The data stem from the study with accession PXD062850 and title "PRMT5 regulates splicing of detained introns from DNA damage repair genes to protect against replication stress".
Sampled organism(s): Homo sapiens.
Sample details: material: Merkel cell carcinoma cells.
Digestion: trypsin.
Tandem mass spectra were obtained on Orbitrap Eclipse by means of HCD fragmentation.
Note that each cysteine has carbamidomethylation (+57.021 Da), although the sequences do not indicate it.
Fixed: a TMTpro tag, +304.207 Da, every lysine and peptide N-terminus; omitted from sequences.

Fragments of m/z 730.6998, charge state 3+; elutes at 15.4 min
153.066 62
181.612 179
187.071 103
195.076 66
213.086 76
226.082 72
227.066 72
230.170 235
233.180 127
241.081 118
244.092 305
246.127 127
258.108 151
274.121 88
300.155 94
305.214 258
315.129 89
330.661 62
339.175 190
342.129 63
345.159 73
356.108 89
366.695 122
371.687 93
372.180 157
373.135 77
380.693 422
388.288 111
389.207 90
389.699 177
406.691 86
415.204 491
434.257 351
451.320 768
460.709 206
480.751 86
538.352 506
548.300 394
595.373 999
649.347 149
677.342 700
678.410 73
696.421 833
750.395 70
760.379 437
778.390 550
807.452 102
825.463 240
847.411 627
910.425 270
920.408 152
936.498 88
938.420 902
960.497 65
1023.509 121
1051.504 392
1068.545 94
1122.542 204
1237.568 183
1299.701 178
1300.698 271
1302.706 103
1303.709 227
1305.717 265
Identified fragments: int. AD at 187.071, int. NE-H2O at 226.082, int. NE at 244.092, int. CL-CO at 246.127, int. QE at 258.108, int. CL at 274.121, int. LAD at 300.155, tag ion at 305.214, int. ADQ at 315.129, int. CLA at 345.159, int. DQE at 373.135, b1 at 434.257, y1 at 451.320, y2 at 538.352, b2 at 548.300, y3 at 595.373, a3 at 649.347, b3 at 677.342, y4-H2O at 678.410, y4 at 696.421, a4 at 750.395, b4-H2O at 760.379, b4 at 778.390, y5-H2O at 807.452, y5 at 825.463, a5 at 910.425, b5-H2O at 920.408, y6-NH3 at 936.498, b5 at 938.420, a6 at 1023.509, b6 at 1051.504, y7 at 1068.545, b7 at 1122.542, b8 at 1237.568
Proposed peptide: ENETCLADQETGSK
Reliability: 0.99
Modifications: only the fixed ones; Chemical formula: C77[13C]14H150N20[15N]4O35S; Monoisotopic mass: 2189.0767 Da; Share of listed intensity explained: 66%; Cleavages seen: 13 of 13; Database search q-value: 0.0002; Taxon: Homo sapiens